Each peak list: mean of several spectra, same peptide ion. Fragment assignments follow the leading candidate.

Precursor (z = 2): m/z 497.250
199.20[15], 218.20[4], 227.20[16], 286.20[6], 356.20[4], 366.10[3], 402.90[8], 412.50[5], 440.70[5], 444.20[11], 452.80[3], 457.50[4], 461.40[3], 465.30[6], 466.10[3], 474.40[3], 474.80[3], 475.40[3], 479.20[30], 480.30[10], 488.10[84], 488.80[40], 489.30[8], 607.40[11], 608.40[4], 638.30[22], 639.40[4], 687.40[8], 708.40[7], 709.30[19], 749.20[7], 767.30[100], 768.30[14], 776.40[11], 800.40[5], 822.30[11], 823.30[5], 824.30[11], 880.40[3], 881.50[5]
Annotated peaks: 199.20 [a2] | 218.20 [y2] | 227.20 [b2] | 356.20 [b3] | 440.70 [y8^2+] | 488.10 [parent-H2O^2+] | 638.30 [y6] | 639.40 [y6 isotope] | 749.20 [y7-H2O] | 767.30 [y7] | 768.30 [y7 isotope] | 776.40 [b7] | 880.40 [y8]
Leading candidate: LLEGM(+15.99)TDAK (almost certain, 98%)
Elemental formula: C41H72N10O16S | Matched intensity: 55% | Residues whose order the peaks leave open: G4-D7, A8-K9

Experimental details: Material from Schizosaccharomyces pombe was analysed. For these spectra the fragmentation method was CID. Fragment tolerance: 0.5 m/z.